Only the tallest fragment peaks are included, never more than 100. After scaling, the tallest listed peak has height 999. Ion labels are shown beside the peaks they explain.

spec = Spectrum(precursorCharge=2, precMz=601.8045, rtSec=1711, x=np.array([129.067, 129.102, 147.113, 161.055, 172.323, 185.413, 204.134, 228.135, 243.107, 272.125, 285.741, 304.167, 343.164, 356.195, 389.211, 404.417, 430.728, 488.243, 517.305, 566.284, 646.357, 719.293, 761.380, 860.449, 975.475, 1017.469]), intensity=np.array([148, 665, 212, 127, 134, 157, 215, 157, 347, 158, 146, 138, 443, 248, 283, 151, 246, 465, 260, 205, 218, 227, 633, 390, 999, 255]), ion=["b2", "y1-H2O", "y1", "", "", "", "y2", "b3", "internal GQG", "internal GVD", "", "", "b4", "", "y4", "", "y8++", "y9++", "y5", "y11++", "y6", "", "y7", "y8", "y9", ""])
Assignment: AGVDVDEKGQGK
Conf.: confident
PTMs: none | Calculated monoisotopic mass: 1201.5939 Da | Precursor error: +0.5 ppm | Share of listed intensity explained: 79% | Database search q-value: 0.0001 | Source protein: Mitochondrial import inner membrane translocase subunit TIM50 (TIM50, Q02776) | Protein positions: 64-75 | Taxon: Saccharomyces cerevisiae | Precursor neutral mass: 1201.594 Da | Order not shown by the fragments: G9-Q10

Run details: The biological source of the sample is Saccharomyces cerevisiae. Sample conditions: material: mitochondria. Proteolytic enzyme: trypsin. Spectra from Orbitrap Exploris 480.